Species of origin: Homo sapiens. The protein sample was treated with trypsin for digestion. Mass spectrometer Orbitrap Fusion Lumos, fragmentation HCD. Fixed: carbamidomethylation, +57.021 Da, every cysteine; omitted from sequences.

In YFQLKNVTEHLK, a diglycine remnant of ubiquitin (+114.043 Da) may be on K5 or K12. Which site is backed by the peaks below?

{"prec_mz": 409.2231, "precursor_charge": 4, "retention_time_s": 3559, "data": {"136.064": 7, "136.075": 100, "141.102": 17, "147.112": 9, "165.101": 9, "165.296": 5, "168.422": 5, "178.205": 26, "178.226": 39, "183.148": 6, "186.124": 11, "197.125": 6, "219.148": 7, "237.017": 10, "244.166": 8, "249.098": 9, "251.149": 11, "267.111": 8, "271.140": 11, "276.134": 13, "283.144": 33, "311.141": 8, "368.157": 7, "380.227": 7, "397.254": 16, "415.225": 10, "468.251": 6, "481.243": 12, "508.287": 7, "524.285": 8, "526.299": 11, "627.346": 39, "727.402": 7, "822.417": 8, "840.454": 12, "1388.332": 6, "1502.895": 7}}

Fits K5, not K12: y(3) at 397.254, y(4) at 526.299 and y(5) at 627.346. The answer is K5, corresponding to YFQLK[GG]NVTEHLK.

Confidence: confident
Peak identities: y(1) (147.11) | y(3) (397.25) | y(4) (526.30) | y(5) (627.35) | y(7) (840.45) | b(2) (311.14) | y(3)-NH3 (380.23) | y(4)-H2O (508.29) | y(11)-NH3++ (727.40) | a(2) (283.14) | int(HL) (251.15) | int(FQ) (276.13) | int(TEH) (368.16) | int(TEHL) (481.24) | Imm-Y (136.08)